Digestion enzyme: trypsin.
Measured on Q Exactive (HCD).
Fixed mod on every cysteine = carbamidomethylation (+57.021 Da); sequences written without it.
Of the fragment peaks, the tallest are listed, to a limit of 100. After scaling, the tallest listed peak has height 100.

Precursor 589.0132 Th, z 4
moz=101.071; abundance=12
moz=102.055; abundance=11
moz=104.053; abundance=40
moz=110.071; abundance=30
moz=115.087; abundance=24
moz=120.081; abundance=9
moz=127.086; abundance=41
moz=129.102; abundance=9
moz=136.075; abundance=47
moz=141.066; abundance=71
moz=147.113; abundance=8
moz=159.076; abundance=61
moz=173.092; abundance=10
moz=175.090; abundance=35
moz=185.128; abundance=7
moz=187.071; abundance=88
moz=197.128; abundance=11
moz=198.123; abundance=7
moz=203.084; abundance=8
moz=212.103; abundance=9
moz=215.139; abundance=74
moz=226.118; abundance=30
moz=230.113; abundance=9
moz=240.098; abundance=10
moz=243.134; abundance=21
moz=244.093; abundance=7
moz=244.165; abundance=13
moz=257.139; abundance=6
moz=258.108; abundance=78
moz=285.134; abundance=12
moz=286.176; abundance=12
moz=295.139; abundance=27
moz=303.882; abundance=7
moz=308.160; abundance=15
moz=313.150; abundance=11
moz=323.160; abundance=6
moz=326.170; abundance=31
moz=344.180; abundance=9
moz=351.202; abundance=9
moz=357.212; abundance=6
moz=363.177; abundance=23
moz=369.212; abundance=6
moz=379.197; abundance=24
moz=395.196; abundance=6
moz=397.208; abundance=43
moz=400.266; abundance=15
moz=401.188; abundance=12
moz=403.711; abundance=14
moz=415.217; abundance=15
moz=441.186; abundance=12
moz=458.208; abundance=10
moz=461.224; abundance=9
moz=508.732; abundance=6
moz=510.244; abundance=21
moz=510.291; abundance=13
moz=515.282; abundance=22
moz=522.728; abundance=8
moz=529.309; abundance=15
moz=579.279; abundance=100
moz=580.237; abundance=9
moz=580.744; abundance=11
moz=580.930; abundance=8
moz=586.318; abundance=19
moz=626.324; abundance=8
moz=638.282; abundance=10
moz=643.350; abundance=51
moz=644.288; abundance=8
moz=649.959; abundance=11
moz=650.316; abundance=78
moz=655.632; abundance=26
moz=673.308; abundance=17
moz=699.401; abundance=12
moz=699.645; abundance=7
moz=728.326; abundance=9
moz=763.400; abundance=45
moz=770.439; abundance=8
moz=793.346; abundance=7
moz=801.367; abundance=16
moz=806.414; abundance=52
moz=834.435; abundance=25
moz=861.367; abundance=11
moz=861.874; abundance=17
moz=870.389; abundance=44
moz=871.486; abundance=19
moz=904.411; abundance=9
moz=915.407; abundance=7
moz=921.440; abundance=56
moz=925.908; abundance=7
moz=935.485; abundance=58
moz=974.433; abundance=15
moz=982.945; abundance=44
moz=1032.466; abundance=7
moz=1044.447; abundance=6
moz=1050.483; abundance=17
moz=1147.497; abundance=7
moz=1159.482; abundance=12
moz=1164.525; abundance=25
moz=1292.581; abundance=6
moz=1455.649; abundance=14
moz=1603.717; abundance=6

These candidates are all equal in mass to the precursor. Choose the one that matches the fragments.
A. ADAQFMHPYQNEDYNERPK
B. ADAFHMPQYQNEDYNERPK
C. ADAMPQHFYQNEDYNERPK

The answer is C.

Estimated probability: 99%
Peak assignments:
y1	147.113
y2	244.165
y3	400.266
y4	529.309
y5	643.350
y6	806.414
y6(2+)	403.711
y7	921.440
y7(2+)	461.224
y8	1050.483
y9	1164.525
y10	1292.581
y11	1455.649
y11(2+)	728.326
y13(2+)	870.389
y15(2+)	982.945
y15(3+)	655.632
b2	187.071
b3	258.108
y1-H2O	129.102
y5-NH3	626.324
y6-NH3(2+)	395.196
y7-NH3	904.411
y8-H2O	1032.466
y9-NH3	1147.497
y10-NH3(2+)	638.282
y12-NH3(2+)	793.346
y13-NH3(2+)	861.874
y14-NH3(2+)	925.908
y15-NH3(2+)	974.433
b3-H2O	240.098
b8-NH3(2+)	441.186
a2	159.076
a3	230.113
internal AM-CO	175.090
internal PQ-CO	198.123
internal AM	203.084
internal PQ	226.118
internal NE	244.093
internal HF-CO	257.139
internal HF	285.134
internal PQH	363.177
internal PQHF	510.244
internal PQHFY	673.308
internal PQHFYQ	801.367
imm(Q)	101.071
imm(E)	102.055
imm(M)	104.053
imm(H)	110.071
imm(F)	120.081
imm(Y)	136.075
Further peaks fit a co-eluting peptide: EITALAPSTM(ox)K/2 at m/z 589.31, with b2 243.134, b3 344.180, b4 415.217, y5 579.279, y6 650.316, y7 763.400, y8 834.435, y9 935.485